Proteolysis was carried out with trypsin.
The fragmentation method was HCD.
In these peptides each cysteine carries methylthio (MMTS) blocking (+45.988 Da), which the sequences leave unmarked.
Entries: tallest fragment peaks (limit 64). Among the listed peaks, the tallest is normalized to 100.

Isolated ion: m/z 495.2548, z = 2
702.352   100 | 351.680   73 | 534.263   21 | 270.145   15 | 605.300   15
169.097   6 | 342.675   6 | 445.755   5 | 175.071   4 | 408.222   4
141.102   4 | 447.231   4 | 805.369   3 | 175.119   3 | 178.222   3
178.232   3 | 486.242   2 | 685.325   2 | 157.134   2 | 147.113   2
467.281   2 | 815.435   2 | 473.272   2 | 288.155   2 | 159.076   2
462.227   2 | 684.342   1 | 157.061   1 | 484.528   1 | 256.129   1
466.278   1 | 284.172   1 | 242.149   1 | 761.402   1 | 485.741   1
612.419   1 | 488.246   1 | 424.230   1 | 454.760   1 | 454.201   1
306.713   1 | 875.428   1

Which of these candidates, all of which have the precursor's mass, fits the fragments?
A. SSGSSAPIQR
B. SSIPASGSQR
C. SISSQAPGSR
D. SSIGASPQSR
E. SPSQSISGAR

Option: B; peptide: SSIPASGSQR. Count the b and y ions that match: 4 for A, 10 for B, 4 for C, 7 for D and 1 for E.

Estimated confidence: 99%
Assigned peaks: 141.102 PA-CO internal, 157.061 b2-H2O, 159.076 AS internal, 169.097 PA internal, 175.071 b2, 175.119 y1, 256.129 PAS internal, 270.145 b3-H2O, 288.155 b3, 342.675 y7-H2O 2+, 351.680 y7 2+, 408.222 y8 2+, 447.231 y4, 534.263 y5, 605.300 y6, 684.342 y7-H2O, 685.325 y7-NH3, 702.352 y7, 815.435 y8